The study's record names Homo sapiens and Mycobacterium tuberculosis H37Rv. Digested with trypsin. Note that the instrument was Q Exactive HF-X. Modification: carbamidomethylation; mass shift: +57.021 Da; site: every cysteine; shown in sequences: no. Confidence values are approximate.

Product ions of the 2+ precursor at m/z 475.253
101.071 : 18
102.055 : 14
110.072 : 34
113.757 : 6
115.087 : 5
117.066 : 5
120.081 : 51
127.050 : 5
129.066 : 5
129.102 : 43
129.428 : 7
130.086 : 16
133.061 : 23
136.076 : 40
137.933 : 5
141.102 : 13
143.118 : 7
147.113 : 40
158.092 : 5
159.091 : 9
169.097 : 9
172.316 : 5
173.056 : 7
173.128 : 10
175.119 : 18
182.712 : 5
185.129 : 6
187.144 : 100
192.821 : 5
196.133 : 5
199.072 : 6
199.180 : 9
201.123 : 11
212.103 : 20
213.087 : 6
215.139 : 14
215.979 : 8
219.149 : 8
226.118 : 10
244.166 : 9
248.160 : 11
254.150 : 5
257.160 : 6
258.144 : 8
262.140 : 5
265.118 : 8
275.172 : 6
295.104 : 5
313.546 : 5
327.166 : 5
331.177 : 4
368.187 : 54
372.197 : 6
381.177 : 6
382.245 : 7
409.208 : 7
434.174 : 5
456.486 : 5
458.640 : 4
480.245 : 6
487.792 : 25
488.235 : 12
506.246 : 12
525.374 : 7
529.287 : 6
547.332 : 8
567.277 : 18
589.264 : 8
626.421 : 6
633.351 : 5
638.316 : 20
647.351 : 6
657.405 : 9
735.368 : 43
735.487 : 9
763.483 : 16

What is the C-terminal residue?
K = lysine.

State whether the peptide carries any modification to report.
None to report.

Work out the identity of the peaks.
147.113 (y(1) +K), 262.140 (y(2) +D), 409.208 (y(3) +F), 480.245 (y(4) +A), 567.277 (y(5) +S), 638.316 (y(6) +A), 735.368 (y(7) +P), 368.187 (y(7)++), 215.139 (b(2) +TI), 129.102 (y(1)-H2O), 130.086 (y(1)-NH3), 187.144 (a(2)), 327.166 (int PASA), 589.264 (int PASAFD), 120.081 (imm. F)

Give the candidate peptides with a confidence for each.
TIPASAFDK
Assignment confidence: 99%

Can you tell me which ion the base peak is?
The ion observed at m/z 187.144 is a(2). It represents the first 2 residues (TI), charge 1+, minus CO.

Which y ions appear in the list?
y1, y2, y3, y4, y5, y6 and y7.

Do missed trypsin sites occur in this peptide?
Missed sites: 0.

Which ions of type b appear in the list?
b2.